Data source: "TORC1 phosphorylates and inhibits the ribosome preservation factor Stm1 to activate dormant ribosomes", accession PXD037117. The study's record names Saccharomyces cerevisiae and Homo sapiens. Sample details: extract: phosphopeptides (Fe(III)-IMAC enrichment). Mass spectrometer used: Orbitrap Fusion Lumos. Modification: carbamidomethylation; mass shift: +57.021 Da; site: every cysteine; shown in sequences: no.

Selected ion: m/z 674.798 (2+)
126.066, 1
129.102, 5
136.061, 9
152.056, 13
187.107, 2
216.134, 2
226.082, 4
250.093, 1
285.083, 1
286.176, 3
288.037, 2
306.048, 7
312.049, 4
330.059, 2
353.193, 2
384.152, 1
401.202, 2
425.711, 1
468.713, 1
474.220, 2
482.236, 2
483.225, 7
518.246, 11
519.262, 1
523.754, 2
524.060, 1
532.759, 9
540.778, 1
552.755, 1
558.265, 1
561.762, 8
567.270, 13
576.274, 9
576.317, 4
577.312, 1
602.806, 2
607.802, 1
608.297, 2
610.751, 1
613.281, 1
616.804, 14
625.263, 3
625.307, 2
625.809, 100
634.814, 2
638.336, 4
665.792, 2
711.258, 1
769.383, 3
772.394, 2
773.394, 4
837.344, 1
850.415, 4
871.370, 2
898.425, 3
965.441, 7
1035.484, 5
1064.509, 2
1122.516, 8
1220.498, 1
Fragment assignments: [(285.083, "y2 +S[Phospho]V"), (384.152, "y3 +V"), (711.258, "y6 +PDD"), (1220.498, "y10"), (610.751, "y10²⁺"), (216.134, "b2 +KS"), (353.193, "b3 +H"), (482.236, "b4 +E"), (638.336, "b5 +R"), (850.415, "b7 +PD"), (425.711, "b7²⁺"), (965.441, "b8 +D"), (483.225, "b8²⁺"), (1064.509, "b9 +V"), (532.759, "b9²⁺"), (187.107, "y2-H3PO4"), (286.176, "y3-H3PO4"), (401.202, "y4-H3PO4"), (613.281, "y6-H3PO4"), (769.383, "y7-H3PO4"), (898.425, "y8-H3PO4"), (1035.484, "y9-H3PO4"), (518.246, "y9-H3PO4²⁺"), (1122.516, "y10-H3PO4"), (561.762, "y10-H3PO4²⁺"), (474.220, "b8-H2O²⁺"), (523.754, "b9-H2O²⁺"), (567.270, "b10-H3PO4²⁺"), (625.809, "precursor-H3PO4²⁺"), (665.792, "precursor-H2O²⁺")]
Ranking:
* KSHERPDDVS[Phospho]V, probability 99%
Modified residues: phosphorylation on S10 | Share of listed intensity explained: 67% | Cleavages seen: 8 of 10 | Residues whose order the peaks leave open: P6-D7, S10-V11